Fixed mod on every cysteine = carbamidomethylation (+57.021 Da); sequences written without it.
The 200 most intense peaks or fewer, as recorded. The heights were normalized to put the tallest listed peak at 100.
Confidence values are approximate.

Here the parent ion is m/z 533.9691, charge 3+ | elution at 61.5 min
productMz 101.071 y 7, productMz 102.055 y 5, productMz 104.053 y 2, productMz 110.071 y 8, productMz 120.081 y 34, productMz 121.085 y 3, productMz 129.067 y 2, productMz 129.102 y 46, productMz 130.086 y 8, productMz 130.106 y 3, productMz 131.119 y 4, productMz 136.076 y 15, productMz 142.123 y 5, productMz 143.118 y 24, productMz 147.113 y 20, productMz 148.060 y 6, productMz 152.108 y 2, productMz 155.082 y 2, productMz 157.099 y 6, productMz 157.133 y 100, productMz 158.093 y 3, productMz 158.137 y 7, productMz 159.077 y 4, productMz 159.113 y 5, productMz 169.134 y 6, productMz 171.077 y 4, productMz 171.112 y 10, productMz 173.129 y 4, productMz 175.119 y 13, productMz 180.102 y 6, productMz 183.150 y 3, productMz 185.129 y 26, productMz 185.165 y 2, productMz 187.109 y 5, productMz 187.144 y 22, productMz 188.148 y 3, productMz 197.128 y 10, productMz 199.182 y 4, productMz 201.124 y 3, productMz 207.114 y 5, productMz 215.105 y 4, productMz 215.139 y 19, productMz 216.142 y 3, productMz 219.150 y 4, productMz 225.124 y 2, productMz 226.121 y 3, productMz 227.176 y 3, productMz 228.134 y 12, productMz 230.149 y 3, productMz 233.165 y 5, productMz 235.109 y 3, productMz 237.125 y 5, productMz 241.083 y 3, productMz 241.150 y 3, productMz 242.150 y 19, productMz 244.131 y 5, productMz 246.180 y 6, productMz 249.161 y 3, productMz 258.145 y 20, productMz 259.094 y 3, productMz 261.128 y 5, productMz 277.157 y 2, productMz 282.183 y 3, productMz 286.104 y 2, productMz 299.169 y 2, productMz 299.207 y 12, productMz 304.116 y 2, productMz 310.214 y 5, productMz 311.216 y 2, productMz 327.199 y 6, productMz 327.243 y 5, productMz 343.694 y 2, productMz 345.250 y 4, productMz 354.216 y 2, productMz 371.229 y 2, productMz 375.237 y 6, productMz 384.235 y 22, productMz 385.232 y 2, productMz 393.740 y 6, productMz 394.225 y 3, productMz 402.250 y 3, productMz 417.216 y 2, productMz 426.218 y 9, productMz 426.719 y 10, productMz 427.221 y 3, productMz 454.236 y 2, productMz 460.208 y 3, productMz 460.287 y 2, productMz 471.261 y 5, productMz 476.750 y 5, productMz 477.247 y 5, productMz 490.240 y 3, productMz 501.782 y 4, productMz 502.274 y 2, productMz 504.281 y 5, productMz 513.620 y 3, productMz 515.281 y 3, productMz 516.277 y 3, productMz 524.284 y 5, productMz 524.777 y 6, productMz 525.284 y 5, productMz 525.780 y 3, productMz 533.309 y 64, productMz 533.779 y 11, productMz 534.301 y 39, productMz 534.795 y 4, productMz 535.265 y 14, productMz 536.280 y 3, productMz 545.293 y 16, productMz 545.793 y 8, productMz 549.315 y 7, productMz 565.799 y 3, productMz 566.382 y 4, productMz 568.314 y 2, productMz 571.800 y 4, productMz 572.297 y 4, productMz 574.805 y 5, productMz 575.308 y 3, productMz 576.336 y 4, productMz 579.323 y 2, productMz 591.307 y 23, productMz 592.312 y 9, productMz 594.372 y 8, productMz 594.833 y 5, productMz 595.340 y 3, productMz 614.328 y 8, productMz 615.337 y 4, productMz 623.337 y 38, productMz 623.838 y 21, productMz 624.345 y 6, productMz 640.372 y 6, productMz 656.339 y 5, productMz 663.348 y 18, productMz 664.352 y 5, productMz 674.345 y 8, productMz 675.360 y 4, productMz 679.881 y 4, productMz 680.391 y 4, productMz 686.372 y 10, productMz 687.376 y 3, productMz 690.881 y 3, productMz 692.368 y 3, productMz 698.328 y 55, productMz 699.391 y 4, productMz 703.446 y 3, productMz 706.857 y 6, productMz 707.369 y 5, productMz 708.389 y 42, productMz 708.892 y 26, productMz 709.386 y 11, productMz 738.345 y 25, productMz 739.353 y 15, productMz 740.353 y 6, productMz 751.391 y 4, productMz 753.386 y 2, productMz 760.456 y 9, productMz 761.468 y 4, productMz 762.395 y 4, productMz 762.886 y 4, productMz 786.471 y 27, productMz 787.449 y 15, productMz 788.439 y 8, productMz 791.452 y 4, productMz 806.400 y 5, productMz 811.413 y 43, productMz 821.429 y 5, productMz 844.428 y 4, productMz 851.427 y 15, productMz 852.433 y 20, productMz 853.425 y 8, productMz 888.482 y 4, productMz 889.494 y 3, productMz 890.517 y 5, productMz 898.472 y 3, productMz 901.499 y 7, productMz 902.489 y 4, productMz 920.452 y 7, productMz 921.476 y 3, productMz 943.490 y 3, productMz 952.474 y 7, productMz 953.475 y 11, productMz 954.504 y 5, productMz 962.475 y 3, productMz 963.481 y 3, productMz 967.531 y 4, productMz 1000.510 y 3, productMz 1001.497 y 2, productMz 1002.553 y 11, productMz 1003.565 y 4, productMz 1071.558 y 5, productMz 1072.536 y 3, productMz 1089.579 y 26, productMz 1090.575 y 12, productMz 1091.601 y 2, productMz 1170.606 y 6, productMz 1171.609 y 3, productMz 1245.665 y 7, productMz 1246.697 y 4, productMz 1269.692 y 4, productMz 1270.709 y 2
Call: AIGIGVSTDPTKDVVK
How sure: high, 99%
Elemental formula: C70H122N18O24 | Precursor mass error: -1.5 ppm | Bond coverage: 11 of 15 | Neutral mass: 1598.885 Da
Marked peaks: 157.133 is a2 | 129.102 is y1-H2O | 708.389 is y14(2+) | 623.337 is y12(2+) | 786.471 is y7 | 185.129 is b2 | 708.892 is y14(2+) isotope | 1089.579 is y10 | 623.838 is y12(2+) isotope | 147.113 is y1 | 242.150 is b3 | 545.293 is y10(2+) | 228.134 is GIG internal | 1090.575 is y10 isotope | 1002.553 is y9 | 545.793 is y10(2+) isotope | 130.086 is y1-NH3 | 614.328 is y12-H2O(2+) | 901.499 is y8 | 158.137 is a2 isotope | 1245.665 is y12 | 624.345 is y12(2+) 2nd isotope | 246.180 is y2 | 393.740 is y7(2+) | 594.833 is y11(2+) | 244.131 is GVS internal | 679.881 is y13(2+) | 501.782 is y9(2+) | 173.129 is y3(2+) | 345.250 is y3 | 226.121 is GVS-H2O internal | 130.106 is y1-H2O isotope | 595.340 is y11(2+) isotope | 304.116 is STD internal | 286.104 is STD-H2O internal
Apparently also in the isolation window: LTLM(+15.99)SESLR, 2+, precursor 533.28. Ions: 175.119 is y1 | 215.139 is b2 | 375.237 is y3 | 504.281 is y4 | 591.307 is y5 | 738.345 is y6 | 851.427 is y7 | 952.474 is y8

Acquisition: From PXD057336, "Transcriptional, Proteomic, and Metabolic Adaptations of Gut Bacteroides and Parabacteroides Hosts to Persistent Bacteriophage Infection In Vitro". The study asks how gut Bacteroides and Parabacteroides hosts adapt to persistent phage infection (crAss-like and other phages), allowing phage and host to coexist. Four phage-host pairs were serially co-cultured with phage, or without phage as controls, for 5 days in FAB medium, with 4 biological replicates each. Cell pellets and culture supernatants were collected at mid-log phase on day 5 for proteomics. The proteins had been digested by trypsin. The instrument was Orbitrap Exploris 480, and the fragmentation method was HCD.